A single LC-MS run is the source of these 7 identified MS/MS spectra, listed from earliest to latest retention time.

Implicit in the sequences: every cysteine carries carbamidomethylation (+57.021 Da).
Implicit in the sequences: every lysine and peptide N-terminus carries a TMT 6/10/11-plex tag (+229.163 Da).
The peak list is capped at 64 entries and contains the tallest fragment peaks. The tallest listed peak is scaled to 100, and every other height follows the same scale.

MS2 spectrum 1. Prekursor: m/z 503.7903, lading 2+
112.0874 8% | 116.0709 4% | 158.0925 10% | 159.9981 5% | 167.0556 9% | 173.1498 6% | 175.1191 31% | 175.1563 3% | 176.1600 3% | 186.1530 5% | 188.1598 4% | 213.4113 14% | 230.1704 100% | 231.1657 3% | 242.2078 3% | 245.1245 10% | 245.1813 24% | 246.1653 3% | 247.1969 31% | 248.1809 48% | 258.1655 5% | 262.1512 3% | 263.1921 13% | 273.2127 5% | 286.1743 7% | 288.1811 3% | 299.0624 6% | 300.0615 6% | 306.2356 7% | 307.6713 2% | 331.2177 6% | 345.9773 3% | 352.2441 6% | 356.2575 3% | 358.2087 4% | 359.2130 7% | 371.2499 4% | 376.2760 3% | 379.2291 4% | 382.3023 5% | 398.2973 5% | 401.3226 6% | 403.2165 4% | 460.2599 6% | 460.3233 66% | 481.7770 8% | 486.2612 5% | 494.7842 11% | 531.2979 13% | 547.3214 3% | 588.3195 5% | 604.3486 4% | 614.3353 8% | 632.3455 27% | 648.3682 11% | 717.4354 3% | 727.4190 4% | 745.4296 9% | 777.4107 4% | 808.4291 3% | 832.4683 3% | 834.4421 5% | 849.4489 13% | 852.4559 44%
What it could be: {"ETATLSR": 0.99}
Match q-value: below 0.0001
Ion assignments: tag ion 230.1704, y1 175.1191, b4 632.3455, b3 531.2979, y6 648.3682, prec-H2O 2+ 494.7842, y2-NH3 245.1245, y1-NH3 158.0925, b5 745.4296, b4-H2O 614.3353, R-NH3 immonium 112.0874, int(ATL) 286.1743, b1 359.2130, a1 331.2177, b2 460.2599, a4 604.3486, b5-H2O 727.4190, y3-NH3 358.2087, y2 262.1512, y5 547.3214, b6 832.4683, a5 717.4354

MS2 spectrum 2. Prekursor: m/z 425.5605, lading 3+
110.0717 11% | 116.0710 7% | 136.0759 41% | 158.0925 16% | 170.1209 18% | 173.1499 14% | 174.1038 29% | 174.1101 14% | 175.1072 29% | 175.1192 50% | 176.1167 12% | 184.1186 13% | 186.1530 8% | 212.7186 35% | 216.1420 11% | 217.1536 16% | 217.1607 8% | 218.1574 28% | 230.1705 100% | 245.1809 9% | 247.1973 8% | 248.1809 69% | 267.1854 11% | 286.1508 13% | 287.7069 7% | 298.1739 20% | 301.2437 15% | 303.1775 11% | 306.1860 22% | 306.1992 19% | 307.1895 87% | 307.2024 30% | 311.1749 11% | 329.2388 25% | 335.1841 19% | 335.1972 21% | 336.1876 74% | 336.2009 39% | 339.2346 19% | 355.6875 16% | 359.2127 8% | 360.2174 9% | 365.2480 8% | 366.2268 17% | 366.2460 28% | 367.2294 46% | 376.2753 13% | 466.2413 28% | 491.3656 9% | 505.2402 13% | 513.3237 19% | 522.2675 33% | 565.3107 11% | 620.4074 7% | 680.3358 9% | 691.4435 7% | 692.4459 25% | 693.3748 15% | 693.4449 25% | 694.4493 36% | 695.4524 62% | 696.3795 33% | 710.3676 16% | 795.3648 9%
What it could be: {"HLDDVYQR": 0.99}
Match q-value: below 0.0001
Ion assignments: tag ion 230.1705, y1 175.1192, b1 367.2294, Y immonium 136.0759, y3 466.2413, b3 2+ 298.1739, a1 339.2346, b4 710.3676, y1-NH3 158.0925, b4 2+ 355.6875, b1 2+ 184.1186, y2-NH3 286.1508, y4 565.3107, y2 303.1775, H immonium 110.0717, y5 680.3358, y6 795.3648

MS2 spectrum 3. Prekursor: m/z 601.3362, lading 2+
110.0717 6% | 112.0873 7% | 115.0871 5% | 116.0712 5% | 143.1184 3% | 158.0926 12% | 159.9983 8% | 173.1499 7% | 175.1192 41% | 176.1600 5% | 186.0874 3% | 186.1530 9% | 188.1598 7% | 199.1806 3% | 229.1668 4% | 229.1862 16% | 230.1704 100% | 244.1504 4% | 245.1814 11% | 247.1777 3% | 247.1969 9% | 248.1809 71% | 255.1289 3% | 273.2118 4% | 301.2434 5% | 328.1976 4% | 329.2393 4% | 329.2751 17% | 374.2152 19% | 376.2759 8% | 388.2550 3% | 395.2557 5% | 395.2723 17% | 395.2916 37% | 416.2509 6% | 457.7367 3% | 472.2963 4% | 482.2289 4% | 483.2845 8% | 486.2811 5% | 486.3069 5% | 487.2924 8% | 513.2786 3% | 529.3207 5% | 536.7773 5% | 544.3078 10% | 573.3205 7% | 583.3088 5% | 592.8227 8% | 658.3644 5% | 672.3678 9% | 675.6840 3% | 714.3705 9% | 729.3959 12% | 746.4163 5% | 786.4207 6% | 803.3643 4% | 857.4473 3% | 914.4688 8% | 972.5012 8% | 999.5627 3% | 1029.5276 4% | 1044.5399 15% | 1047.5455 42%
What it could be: {"WQQGQGLR": 0.99}
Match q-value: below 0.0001
Ion assignments: tag ion 230.1704, y1 175.1192, b4 729.3959, y1-NH3 158.0926, b2 544.3078, b3 672.3678, b6 914.4688, prec-NH3 2+ 592.8227, R-NH3 immonium 112.0873, y7 786.4207, b1 416.2509, y6 658.3644, y3-NH3 328.1976, y5-NH3 513.2786, a1 388.2550, b5 857.4473

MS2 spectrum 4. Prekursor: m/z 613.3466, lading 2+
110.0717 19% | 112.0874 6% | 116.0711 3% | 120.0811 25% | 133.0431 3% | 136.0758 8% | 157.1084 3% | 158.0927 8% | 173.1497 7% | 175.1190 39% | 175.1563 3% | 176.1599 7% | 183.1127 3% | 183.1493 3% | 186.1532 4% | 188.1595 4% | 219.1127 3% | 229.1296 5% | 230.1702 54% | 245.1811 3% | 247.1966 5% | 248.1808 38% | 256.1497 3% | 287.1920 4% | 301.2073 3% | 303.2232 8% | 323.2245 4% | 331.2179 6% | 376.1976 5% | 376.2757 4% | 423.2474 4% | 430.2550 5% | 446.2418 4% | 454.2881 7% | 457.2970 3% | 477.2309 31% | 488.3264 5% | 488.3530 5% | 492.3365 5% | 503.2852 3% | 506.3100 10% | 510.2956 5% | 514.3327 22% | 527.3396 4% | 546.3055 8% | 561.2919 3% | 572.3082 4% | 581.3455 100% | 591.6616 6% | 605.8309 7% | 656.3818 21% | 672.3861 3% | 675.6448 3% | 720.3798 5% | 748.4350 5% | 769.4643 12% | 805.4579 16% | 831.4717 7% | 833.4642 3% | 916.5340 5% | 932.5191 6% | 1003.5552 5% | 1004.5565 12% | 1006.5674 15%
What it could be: {"TM[Oxidation]LEIFAR": 0.99}
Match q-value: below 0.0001
Ion assignments: prec-CH4SO 2+ 581.3455, tag ion 230.1702, y1 175.1190, F immonium 120.0811, b4-CH4SO 656.3818, b5-CH4SO 769.4643, y4 506.3100, a1 303.2232, y1-NH3 158.0927, y7-CH4SO 831.4717, R-NH3 immonium 112.0874, b1 331.2179, y3-NH3 376.1976, y2-NH3 229.1296, b4 720.3798, b6-CH4SO 916.5340, y6 748.4350, b3-CH4SO 527.3396, y1-H2O 157.1084, b5 833.4642

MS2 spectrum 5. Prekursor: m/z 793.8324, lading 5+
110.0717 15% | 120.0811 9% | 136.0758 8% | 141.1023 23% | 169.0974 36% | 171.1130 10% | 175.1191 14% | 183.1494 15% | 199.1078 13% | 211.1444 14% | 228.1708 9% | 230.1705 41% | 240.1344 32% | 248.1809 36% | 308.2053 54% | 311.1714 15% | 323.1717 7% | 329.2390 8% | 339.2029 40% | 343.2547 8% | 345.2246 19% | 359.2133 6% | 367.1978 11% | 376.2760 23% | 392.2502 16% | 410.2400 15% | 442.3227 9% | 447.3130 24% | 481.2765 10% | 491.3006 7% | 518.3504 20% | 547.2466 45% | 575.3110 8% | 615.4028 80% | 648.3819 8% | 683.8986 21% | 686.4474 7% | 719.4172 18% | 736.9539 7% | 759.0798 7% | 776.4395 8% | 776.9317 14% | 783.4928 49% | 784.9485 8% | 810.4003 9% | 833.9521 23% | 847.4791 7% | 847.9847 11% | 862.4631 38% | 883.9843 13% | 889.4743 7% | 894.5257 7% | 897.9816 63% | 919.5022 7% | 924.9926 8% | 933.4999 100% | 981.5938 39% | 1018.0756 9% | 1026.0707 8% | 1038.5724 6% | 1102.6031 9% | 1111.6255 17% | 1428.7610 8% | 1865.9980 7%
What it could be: {"IVSIRPAEEAAANNGAAPLQAAAEEPAAAPTPAPAAK": 0.90}
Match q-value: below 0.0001
Ion assignments: y4 615.4028, y4 2+ 308.2053, y6 783.4928, tag ion 230.1705, int(PLQ) 339.2029, y8 981.5938, int(AAP) 240.1344, y2 447.3130, y1 376.2760, b11 2+ 683.8986, y3 518.3504, b12 2+ 719.4172, y6 2+ 392.2502, int(PAAA) 311.1714, int(APLQ) 410.2400, int(APTP) 367.1978, int(PLQAA) 481.2765, b2 442.3227, b10 2+ 648.3819, b13 2+ 776.4395, b1 343.2547, y8 2+ 491.3006

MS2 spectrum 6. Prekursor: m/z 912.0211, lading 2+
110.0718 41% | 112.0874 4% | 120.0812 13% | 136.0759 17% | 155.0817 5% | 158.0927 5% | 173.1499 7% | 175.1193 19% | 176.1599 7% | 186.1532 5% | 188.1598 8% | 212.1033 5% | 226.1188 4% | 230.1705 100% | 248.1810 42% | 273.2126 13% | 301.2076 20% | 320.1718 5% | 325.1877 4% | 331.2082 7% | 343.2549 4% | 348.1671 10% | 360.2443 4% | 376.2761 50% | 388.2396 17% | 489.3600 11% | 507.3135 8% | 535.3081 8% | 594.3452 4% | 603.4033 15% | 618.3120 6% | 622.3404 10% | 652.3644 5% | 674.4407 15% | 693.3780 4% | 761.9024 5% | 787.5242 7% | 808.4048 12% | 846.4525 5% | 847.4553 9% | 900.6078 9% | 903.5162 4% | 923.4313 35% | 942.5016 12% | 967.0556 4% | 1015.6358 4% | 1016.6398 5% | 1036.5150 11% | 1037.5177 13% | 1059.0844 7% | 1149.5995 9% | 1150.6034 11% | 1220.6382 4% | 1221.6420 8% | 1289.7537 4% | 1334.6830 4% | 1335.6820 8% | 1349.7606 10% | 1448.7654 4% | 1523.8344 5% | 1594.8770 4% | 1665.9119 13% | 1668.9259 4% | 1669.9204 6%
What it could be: {"ASFSADDLLANLK": 0.99}
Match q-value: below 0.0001
Ion assignments: tag ion 230.1705, y1 376.2761, b7 923.4313, b1 301.2076, b2 388.2396, y4 674.4407, y3 603.4033, b8 isotope 1037.5177, a1 273.2126, F immonium 120.0812, b6 808.4048, b8 1036.5150, y2 489.3600, b9 isotope 1150.6034, b4 622.3404, b9 1149.5995, y6 900.6078, b3 535.3081, a3 507.3135, y5 787.5242, y7 isotope 1016.6398, a2 360.2443, b5 693.3780, b10 1220.6382, y7 1015.6358, b11 1334.6830, a4 594.3452

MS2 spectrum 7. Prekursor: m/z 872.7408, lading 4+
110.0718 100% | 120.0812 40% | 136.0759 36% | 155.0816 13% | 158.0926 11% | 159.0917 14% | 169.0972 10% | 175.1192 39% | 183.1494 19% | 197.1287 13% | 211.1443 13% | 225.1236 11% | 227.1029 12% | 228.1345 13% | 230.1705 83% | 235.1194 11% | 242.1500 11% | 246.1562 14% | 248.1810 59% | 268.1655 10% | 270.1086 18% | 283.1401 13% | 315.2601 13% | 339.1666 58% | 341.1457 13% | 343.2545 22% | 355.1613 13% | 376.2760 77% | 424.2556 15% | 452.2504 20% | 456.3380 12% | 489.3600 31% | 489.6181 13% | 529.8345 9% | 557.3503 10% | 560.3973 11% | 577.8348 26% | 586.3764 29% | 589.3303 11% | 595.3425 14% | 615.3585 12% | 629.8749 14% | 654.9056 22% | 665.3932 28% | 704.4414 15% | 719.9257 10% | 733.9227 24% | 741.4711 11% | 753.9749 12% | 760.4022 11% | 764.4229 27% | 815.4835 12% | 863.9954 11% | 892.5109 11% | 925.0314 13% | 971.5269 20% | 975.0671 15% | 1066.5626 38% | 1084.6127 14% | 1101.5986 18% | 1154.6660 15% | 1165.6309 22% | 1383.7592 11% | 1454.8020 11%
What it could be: {"KDTGEVLGAHIFGLHAADLIQEVANAIAR": 0.90}
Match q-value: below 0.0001
Ion assignments: H immonium 110.0718, tag ion 230.1705, F immonium 120.0812, y1 175.1192, b9 2+ 665.3932, b18 3+ 764.4229, b10 2+ 733.9227, y9 971.5269, b13 3+ 595.3425, y2 246.1562, b8 2+ 629.8749, y10 1084.6127, b10 3+ 489.6181, y6 615.3585, y14 1454.8020, y13 1383.7592, b13 2+ 892.5109, int(LGA) 242.1500, y1-NH3 158.0926, b12 2+ 863.9954

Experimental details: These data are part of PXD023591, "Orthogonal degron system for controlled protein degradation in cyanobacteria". Source species: Synechococcus elongatus PCC 7942 = FACHB-805. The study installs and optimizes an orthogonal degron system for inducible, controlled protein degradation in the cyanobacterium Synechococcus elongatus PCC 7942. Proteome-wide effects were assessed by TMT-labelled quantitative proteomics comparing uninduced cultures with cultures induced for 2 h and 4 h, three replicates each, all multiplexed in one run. Proteins were digested with trypsin.